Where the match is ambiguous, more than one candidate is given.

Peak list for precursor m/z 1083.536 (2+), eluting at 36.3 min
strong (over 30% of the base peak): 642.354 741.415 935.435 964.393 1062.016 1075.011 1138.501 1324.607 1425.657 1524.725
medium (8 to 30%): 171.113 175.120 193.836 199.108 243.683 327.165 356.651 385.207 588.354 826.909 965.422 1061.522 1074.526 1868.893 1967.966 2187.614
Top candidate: TPVSEKVTK(+58.01)C(+57.02)C(+57.02)TESLVNR (75%)
Labelled peaks: y(1) +R (175.12), y(5) (588.35), y(9) (1138.50), y(10) +K(+58.01) (1324.61), y(11) +T (1425.66), y(12) +V (1524.73), y(13)^2+ +K (826.91), y(15) +SE (1868.89), y(16) +V (1967.97), b(2) +TP (199.11), b(4) +VS (385.21), b(6) +EK (642.35), b(7) +V (741.42), a(2) (171.11), precursor-H2O^2+ (1074.53), precursor-NH3^2+ (1075.01)

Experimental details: Source species: Bos taurus. Denatured in 6 M guanidine-HCl with DTT, alkylated with iodoacetamide, desalted, trypsin digested overnight (50:1), C18 desalted; 1 pmol analysed by nanoflow LC-MS/MS on a Q Exactive. Conditions of this sample: material: commercial serum albumin preparation; commercial source: VWR; extract: reduced, carbamidomethylated, trypsin digest. Protease used: trypsin. How were the spectra acquired? On Q Exactive, using HCD.